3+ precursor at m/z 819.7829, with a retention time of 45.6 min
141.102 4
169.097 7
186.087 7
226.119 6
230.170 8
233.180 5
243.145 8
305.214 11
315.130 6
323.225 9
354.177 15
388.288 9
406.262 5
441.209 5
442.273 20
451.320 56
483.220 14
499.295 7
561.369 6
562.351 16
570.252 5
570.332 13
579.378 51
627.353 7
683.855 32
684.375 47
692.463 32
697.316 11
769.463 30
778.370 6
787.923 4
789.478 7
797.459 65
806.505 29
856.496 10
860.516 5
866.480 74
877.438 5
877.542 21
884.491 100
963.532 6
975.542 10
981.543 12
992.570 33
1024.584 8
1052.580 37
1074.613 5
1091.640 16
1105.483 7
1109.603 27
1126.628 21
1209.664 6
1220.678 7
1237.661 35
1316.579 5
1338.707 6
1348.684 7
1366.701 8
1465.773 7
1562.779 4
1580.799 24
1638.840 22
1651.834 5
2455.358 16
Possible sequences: {"(+304.21)-HGAGGISPAGQEVDANLQK(+304.21)": "99%"}
Calculated monoisotopic mass: 2456.3269 Da; Bond coverage: 18 of 18; Protein match: Metaxin (Mtx3, A0ABK0LPS2); Species: Rattus norvegicus; Observed mass: 2456.327 Da
Matched peaks:
451.32 → y(1)+
579.38 → y(2)+
692.46 → y(3)+
806.51 → y(4)+
877.54 → y(5)+
992.57 → y(6)+
1091.64 → y(7)+
1220.68 → y(8)+
442.27 → b(1)+
499.30 → b(2)+
570.33 → b(3)+
627.35 → b(4)+
684.38 → b(5)+
797.46 → b(6)+
884.49 → b(7)+
981.54 → b(8)+
1052.58 → b(9)+
1109.60 → b(10)+
1237.66 → b(11)+
1366.70 → b(12)+
683.86 → b(12)++
1465.77 → b(13)+
1580.80 → b(14)+
1651.83 → b(15)+
561.37 → y(2)-H2O+
562.35 → y(2)-NH3+
789.48 → y(4)-NH3+
860.52 → y(5)-NH3+
975.54 → y(6)-NH3+
1074.61 → y(7)-NH3+
866.48 → b(7)-H2O+
963.53 → b(8)-H2O+
1348.68 → b(12)-H2O+
1562.78 → b(14)-H2O+
769.46 → a(6)+
856.50 → a(7)+
1024.58 → a(9)+
1209.66 → a(11)+
1338.71 → a(12)+
141.10 → PA-CO internal
169.10 → PA internal
186.09 → GQ internal
226.12 → PAG internal
315.13 → GQE internal
354.18 → PAGQ internal
483.22 → PAGQE internal
305.21 → intact tag

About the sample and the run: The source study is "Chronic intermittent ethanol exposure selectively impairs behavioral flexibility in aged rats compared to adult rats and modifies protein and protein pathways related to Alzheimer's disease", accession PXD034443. Organism: Rattus norvegicus. enzyme=trypsin. Instrument used: Q Exactive HF.